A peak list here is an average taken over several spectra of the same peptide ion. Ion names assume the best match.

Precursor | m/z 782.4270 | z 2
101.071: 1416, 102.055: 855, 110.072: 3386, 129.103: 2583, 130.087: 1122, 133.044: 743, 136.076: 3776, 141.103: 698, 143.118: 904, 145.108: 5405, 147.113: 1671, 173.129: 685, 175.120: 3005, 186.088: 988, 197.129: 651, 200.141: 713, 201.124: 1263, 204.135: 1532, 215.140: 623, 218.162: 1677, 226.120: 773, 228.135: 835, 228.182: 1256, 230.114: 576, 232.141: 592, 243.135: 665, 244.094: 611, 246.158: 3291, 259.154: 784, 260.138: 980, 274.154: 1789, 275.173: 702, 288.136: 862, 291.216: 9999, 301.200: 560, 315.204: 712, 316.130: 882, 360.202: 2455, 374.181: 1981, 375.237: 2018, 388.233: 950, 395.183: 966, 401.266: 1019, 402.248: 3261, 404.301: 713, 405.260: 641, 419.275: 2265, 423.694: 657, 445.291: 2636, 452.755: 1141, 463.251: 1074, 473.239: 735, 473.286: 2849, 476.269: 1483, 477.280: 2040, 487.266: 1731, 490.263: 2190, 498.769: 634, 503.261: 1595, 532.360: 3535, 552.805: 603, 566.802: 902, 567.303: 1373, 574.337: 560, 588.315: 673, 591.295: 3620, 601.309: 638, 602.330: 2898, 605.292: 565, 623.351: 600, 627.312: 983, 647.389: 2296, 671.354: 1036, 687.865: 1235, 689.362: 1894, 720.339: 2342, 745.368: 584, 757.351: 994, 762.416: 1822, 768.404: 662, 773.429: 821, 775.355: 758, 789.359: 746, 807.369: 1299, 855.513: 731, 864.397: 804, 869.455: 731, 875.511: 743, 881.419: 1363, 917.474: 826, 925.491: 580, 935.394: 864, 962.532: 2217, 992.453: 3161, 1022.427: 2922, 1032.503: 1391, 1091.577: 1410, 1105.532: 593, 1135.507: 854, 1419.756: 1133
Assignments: 291.216 is y1, 419.275 is y2, 532.360 is y3, 647.389 is y4, 762.416 is y5, 962.532 is y7, 1091.577 is y8, 246.158 is b1, 360.202 is b2, 473.286 is b3, 602.330 is b4, 689.362 is b5, 917.474 is b7, 1032.503 is b8, 401.266 is y2-H2O, 402.248 is y2-NH3, 671.354 is b5-H2O, 218.162 is a1, 445.291 is a3, 574.337 is a4, 773.429 is precursor-H2O^2, 101.071 is immonium Q, 102.055 is immonium E, 145.108 is intact tag
Putative peptide: [+144.1021]-TNLESIDDIQK[+144.1021]
Posterior probability: 99%
Mods: an iTRAQ 4-plex tag on the N-terminus and an iTRAQ 4-plex tag on K11
Calculated monoisotopic mass: 1562.8395 Da
Backbone bonds with an ion: 10 of 10

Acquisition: Sample origin: Plasmodium falciparum. The peptide ions were fragmented by HCD.